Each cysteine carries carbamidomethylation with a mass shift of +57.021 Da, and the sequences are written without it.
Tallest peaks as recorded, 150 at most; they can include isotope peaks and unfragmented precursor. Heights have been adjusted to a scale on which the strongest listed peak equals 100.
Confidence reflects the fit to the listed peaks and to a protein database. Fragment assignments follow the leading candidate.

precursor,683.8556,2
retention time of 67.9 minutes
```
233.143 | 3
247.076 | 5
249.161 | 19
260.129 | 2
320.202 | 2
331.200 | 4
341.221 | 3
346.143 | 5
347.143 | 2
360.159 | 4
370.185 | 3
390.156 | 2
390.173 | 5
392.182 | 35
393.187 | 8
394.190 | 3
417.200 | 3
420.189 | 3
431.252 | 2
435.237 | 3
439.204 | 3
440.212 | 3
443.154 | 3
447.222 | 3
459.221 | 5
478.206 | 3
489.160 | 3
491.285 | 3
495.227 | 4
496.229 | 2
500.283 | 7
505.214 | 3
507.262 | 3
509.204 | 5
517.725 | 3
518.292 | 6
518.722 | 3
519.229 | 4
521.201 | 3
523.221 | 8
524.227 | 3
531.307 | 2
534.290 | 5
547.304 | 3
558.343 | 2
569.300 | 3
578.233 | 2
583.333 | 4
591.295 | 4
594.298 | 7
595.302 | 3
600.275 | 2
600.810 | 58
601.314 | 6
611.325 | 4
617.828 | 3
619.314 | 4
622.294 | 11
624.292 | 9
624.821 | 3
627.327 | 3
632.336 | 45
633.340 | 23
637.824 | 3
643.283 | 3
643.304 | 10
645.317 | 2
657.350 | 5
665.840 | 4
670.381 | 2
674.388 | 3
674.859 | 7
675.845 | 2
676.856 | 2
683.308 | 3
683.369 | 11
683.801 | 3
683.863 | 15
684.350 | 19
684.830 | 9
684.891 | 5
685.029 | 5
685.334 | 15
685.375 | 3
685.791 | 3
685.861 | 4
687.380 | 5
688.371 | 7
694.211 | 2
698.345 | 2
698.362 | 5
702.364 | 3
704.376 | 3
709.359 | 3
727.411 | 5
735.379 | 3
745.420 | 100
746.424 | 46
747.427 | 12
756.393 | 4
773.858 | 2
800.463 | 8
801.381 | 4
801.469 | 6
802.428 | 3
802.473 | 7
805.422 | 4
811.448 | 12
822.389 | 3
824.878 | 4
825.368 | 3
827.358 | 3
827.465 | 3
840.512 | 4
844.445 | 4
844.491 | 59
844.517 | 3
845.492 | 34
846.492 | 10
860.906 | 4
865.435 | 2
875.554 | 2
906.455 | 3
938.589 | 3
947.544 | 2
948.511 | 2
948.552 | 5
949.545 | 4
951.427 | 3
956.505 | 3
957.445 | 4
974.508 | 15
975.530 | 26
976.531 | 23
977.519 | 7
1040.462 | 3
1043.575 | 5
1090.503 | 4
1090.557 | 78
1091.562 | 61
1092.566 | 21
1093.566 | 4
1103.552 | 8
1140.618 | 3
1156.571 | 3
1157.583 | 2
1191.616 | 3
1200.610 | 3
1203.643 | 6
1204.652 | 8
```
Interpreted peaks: 518.292 (y4); 632.336 (y5); 745.420 (y6); 844.491 (y7); 975.530 (y8); 1090.557 (y9); 1203.643 (y10); 392.182 (b3); 523.221 (b4); 622.294 (b5); 735.379 (b6); 500.283 (y4-H2O); 727.411 (y6-H2O); 827.465 (y7-NH3); 505.214 (b4-H2O); 249.161 (a2); 495.227 (a4); 594.298 (a5); 247.076 (int DM); 346.143 (int DMV); 360.159 (int LDM); 347.143 (int DMV iso1); 393.187 (b3 iso1); 394.190 (b3 iso2); 496.229 (a4 iso1); 524.227 (b4 iso1); 595.302 (a5 iso1); 633.340 (y5 iso1); 746.424 (y6 iso1); 747.427 (y6 iso2); 845.492 (y7 iso1); 846.492 (y7 iso2); 976.531 (y8 iso1); 1091.562 (y9 iso1); 1092.566 (y9 iso2); 1093.566 (y9 iso3); 1204.652 (y10 iso1)
Proposed sequence: YLDMVINETLR
How sure: very strong, 99%
Also possible: none found
Formula: C60H99N15O19S
Calculated monoisotopic mass: 1365.6962 Da
Precursor mass error: +0.3 ppm
Backbone bonds with an ion: 7 of 10
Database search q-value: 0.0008
Observed mass: 1365.697 Da
Peptide ends: one end was not made by the enzyme
Residues whose order the peaks leave open: E8-R11

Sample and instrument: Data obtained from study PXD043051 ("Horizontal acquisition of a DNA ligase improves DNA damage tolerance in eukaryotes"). Organism of origin: Adineta vaga. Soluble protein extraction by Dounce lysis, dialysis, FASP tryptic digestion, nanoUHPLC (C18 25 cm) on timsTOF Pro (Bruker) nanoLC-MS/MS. Experimental condition: material: whole animal soluble protein extract. Digestion enzyme: trypsin. Mass spectrometer used: timsTOF Pro.